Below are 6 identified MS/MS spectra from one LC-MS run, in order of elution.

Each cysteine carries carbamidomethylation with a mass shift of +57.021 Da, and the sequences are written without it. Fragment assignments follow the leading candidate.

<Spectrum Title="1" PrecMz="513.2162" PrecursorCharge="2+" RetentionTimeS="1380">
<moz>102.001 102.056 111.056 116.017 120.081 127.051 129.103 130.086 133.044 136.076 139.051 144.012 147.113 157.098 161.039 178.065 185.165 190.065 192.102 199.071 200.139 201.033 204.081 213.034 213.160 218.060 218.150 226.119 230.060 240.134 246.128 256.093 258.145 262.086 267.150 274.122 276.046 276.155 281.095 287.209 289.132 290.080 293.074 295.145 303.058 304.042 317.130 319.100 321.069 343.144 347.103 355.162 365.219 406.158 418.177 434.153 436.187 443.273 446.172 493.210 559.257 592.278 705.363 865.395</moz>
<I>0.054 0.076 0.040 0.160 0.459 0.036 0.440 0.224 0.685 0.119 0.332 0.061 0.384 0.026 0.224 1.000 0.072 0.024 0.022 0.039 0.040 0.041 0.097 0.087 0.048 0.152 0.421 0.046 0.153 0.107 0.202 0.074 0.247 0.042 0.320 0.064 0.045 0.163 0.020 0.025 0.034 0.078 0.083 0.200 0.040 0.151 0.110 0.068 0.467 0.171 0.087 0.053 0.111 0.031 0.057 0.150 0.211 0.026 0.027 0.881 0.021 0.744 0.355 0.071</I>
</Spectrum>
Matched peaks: 102.056 (imm E), 129.103 (y1-H2O+), 130.086 (y1-NH3+), 133.044 (a1+), 147.113 (y1+), 157.098 (int. VG), 185.165 (int. IV-CO), 190.065 (int. GC-CO), 213.160 (int. IV), 218.060 (int. GC), 246.128 (int. CI-CO), 258.145 (y2-H2O+), 262.086 (int. CE-CO), 274.122 (int. CI), 276.155 (y2+), 290.080 (int. CE), 293.074 (a2+), 303.058 (b2-H2O+), 317.130 (int. VGC), 321.069 (b2+), 347.103 (int. GCE), 406.158 (a3+), 418.177 (y3-H2O+), 434.153 (b3+), 436.187 (y3+), 446.172 (int. VGCE), 493.210 (y4+), 592.278 (y5+), 705.363 (y6+), 865.395 (y7+)
Peptide candidates:
* CCIVGCEK - firm, 99%

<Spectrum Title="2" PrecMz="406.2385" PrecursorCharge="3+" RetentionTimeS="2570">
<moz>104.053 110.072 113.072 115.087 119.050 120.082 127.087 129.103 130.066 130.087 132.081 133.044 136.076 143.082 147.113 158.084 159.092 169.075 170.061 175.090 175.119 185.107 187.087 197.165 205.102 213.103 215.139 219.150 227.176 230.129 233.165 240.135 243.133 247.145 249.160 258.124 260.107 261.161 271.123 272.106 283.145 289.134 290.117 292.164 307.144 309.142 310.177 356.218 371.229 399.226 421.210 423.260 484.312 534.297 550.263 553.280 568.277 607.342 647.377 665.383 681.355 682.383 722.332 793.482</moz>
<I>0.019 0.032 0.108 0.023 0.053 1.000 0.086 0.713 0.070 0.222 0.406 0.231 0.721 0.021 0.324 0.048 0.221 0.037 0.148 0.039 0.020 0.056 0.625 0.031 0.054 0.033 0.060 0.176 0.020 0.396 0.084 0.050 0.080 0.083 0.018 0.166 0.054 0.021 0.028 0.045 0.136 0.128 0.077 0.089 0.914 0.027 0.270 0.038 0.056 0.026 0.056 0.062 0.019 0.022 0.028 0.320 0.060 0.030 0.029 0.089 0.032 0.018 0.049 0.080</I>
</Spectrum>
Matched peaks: 120.082 (imm F), 129.103 (y1-H2O+), 130.087 (y1-NH3+), 136.076 (imm Y), 147.113 (y1+), 233.165 (a2+), 261.161 (b2+), 292.164 (y2-H2O+), 310.177 (y2+), 356.218 (int. EII), 371.229 (int. KEI), 421.210 (int. YKE), 423.260 (y3+), 484.312 (int. KEII), 568.277 (int. FYKE), 647.377 (y5-H2O+), 665.383 (y5+), 681.355 (b5+), 793.482 (y6+)
Peptide candidates:
* IFYKEIIYK - firm, 99%

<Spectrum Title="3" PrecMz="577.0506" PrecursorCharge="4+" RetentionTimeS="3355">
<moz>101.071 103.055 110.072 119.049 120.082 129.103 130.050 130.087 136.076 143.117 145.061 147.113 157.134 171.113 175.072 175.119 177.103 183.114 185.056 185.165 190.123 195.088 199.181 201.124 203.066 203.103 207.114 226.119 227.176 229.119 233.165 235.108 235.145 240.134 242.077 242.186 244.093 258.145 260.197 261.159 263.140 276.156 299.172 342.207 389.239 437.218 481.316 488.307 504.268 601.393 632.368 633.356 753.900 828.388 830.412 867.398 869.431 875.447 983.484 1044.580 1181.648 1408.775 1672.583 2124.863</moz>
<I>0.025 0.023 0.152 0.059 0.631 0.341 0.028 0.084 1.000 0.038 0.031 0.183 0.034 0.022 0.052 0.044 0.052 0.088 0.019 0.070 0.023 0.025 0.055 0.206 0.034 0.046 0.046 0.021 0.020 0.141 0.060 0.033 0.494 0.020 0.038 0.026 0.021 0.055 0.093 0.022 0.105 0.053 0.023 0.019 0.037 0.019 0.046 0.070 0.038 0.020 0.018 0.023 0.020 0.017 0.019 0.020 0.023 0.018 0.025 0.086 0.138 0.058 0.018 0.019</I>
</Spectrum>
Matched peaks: 110.072 (imm H), 120.082 (imm F), 129.103 (y1-H2O+), 130.087 (y1-NH3+), 136.076 (imm Y), 143.117 (int. GI-CO), 145.061 (int. SG), 147.113 (y1+), 171.113 (int. GI), 175.072 (int. DS-CO), 185.056 (int. DS-H2O), 195.088 (int. HG), 201.124 (int. LD-CO), 203.066 (int. DS), 229.119 (int. LD), 235.145 (a2+), 242.186 (int. IK), 244.093 (int. DAG), 258.145 (y2-H2O+), 263.140 (b2+), 276.156 (y2+), 389.239 (y3+), 437.218 (int. HGIE), 504.268 (y4+), 632.368 (y5+), 753.900 (y14-NH3++), 1044.580 (y9+), 1181.648 (y10+), 1408.775 (y13+)
Peptide candidates:
* YVLDSGFDAGVHGIEIKDIEK - good, 90%

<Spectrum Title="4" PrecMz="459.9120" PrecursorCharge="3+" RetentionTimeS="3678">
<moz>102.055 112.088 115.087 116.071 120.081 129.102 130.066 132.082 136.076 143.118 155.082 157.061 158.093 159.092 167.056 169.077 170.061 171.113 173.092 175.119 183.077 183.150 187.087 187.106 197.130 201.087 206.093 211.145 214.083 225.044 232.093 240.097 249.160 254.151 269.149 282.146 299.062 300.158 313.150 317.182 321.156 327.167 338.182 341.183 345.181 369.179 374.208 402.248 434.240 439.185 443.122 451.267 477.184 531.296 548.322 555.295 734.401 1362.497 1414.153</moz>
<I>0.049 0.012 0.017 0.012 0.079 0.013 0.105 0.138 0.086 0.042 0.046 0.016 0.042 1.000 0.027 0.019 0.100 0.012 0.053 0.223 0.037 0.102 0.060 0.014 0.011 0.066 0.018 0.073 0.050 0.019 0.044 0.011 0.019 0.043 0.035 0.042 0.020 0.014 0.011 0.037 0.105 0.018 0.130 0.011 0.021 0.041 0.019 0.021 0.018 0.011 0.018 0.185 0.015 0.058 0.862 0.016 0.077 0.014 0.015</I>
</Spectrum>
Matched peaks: 102.055 (a1+), 112.088 (imm R-NH3), 136.076 (imm Y), 143.118 (int. AV-CO), 158.093 (y1-NH3+), 159.092 (imm W), 171.113 (int. AV), 173.092 (a2+), 175.119 (y1+), 183.077 (b2-H2O+), 183.150 (int. PL-CO), 187.106 (int. VS), 201.087 (b2+), 211.145 (int. PL), 214.083 (int. SSG-H2O), 232.093 (int. SSG), 282.146 (b3-H2O+), 300.158 (b3+), 321.156 (y2-NH3+), 338.182 (y2+), 345.181 (int. AVSS), 369.179 (b4-H2O+), 374.208 (int. PLY), 434.240 (y3-NH3+), 451.267 (y3+), 531.296 (y4-NH3+), 548.322 (y4+), 734.401 (y5+)
Peptide candidates:
* EAVSSGLWPLYR - firm, 99%

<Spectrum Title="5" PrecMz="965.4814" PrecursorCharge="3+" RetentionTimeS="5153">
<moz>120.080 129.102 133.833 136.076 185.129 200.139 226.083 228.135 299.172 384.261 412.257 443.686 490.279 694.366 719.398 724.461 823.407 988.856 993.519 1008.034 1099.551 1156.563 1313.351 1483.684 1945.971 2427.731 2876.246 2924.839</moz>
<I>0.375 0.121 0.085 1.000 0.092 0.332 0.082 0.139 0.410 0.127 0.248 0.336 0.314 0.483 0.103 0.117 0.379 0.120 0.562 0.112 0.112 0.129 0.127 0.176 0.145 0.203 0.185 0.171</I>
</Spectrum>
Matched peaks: 120.080 (imm F), 136.076 (imm Y), 185.129 (b2+), 200.139 (int. LN-CO), 228.135 (int. LN), 299.172 (b3+), 384.261 (a4+), 412.257 (b4+), 490.279 (y4+), 694.366 (y6+), 823.407 (y7+), 993.519 (y9+)
Peptide candidates:
* ALNILSGQEMQNIYYYGIEGFPAFR - good, 90%

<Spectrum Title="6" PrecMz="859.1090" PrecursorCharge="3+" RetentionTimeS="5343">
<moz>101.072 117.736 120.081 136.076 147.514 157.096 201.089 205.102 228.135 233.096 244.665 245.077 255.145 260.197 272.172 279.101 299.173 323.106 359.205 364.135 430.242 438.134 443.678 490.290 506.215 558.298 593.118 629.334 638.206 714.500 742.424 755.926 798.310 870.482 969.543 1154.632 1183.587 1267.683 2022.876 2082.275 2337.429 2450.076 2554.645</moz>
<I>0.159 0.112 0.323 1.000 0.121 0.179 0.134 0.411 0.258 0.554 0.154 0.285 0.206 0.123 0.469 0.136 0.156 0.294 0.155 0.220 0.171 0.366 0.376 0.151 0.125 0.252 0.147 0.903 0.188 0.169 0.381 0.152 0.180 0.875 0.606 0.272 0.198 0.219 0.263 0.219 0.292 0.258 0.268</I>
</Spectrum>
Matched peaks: 101.072 (imm Q), 205.102 (a2+), 228.135 (int. IN), 233.096 (b2+), 255.145 (y2-NH3+), 272.172 (y2+), 299.173 (int. INA), 359.205 (y3+), 364.135 (b3+), 430.242 (y4+), 558.298 (y5+), 629.334 (y6+), 742.424 (y7+), 870.482 (y8+), 969.543 (y9+), 1154.632 (y11+)
Peptide candidates:
* TMMMAAIESATGIINAVQIAQASPR - good, 90%

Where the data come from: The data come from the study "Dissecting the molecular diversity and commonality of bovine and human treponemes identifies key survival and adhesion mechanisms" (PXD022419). Experimental condition: material: cell pellet. Enzyme: trypsin. Mass spectrometer: Q Exactive.